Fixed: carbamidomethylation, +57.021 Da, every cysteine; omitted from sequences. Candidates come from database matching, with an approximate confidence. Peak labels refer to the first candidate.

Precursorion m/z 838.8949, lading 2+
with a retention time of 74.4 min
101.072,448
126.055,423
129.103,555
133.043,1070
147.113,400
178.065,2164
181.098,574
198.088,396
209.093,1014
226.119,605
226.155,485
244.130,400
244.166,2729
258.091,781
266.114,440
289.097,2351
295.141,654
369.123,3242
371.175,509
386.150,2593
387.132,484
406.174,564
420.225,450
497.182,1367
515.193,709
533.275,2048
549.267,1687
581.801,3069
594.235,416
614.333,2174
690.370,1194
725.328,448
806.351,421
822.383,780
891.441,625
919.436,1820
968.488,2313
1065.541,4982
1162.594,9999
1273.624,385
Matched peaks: 147.113 y1 +K; 244.166 y2 +P; 614.333 y5 +PCI; 968.488 y8 +PQE; 1065.541 y9 +P; 533.275 y9++; 1162.594 y10 +P; 581.801 y10++; 226.119 b2 +QP; 386.150 b3 +C; 515.193 b4 +Q(deam); 806.351 b7 +PPP; 129.103 y1-H2O; 226.155 y2-H2O; 1273.624 y11-H2O; 209.093 b2-NH3; 369.123 b3-NH3; 497.182 b4-H2O; 594.235 b5-H2O; 101.072 a1; 258.091 internal PC; 371.175 internal PCI; 387.132 internal PCQ(deam); 420.225 internal PPPQ; 549.267 internal PPPQE; 725.328 internal PQEPCI; 133.043 imm(C(cam))
Top candidate: QPCQ(deam)PPPQEPCIPK
Reliability: more likely than not, 75%
Other contenders: Q(deam)PCQPPPQEPCIPK - less likely, 25%
Observed mass: 1675.775 Da

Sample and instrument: Taxonomy: Homo sapiens. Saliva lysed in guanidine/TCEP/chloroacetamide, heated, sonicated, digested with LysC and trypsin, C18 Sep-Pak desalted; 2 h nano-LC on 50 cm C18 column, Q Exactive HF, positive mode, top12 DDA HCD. Sample conditions: material: stimulated saliva; extract: LysC and trypsin digest; method: nano-LC C18 reversed phase, Q Exactive HF, top12 DDA HCD. Enzyme: trypsin. These are HCD spectra.